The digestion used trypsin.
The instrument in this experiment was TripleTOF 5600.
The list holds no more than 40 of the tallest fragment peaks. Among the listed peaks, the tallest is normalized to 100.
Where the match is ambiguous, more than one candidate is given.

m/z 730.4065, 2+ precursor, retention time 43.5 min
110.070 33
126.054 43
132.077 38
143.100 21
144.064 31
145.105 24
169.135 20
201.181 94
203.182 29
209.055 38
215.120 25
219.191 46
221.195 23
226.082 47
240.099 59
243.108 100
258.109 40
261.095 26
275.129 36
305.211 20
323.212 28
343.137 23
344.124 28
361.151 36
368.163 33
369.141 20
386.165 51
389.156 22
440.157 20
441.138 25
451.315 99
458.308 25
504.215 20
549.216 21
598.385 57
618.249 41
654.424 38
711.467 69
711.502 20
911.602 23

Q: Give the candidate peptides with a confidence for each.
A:
* [Acetyl]-TNQYSILFK[iTRAQ8plex]: 99%

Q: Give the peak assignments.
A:
  451.315 y1 +K[iTRAQ8plex]
  598.385 y2 +F
  711.467 y3 +L
  144.064 b1 +[Acetyl]-T
  258.109 b2 +N
  386.165 b3 +Q
  240.099 b2-H2O
  369.141 b3-NH3
  618.249 b5-H2O
  305.211 cleaved tag